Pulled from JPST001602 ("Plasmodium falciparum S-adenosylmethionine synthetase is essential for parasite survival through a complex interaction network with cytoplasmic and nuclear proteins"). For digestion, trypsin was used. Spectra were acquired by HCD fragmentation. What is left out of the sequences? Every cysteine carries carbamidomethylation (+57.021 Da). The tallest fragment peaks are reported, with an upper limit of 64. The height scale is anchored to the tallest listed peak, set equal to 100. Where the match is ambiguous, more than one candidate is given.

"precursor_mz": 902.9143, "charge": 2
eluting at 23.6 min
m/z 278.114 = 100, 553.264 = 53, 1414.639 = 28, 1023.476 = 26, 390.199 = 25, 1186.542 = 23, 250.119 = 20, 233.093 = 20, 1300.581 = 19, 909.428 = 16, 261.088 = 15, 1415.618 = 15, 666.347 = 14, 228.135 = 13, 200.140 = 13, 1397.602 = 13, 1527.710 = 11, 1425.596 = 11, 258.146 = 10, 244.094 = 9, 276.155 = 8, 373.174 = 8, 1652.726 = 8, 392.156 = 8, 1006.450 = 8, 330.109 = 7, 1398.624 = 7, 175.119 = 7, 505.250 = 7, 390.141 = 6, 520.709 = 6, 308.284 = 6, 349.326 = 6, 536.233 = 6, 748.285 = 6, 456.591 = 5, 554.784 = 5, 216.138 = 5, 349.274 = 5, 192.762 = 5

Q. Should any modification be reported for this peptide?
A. No, none to report.

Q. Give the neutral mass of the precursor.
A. 1803.814 Da, the result of (m/z minus 1.00728) times 2.

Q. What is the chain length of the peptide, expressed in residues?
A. Residue count: 14.

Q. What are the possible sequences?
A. YNINNYNNEIYNEK
Probability correct: 0.99

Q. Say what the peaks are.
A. internal-NI-28 (200.140); internal-NI (228.135); internal-NE (244.094); a2 (250.119); y2-18 (258.146); b2-17 (261.088); y2 (276.155); b2 (278.114); y3-17 (373.174); y3 (390.199); internal-NNY (392.156); y4-17 (536.233); y4 (553.264); y5 (666.347); y7 (909.428); y8-17 (1006.450); y8 (1023.476); y9 (1186.542); y10 (1300.581); b11-18 (1397.602); y11 (1414.639); b11 (1415.618); y12 (1527.710)

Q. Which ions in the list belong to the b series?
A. b2 and b11.

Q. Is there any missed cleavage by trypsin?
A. Zero.

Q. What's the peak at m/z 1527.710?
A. m/z 1527.710 = y12; the last 12 residues (INNYNNEIYNEK), charge 1+.

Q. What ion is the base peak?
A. You are looking at b2 at m/z 278.114, which corresponds to the first 2 residues (YN), charge 1+.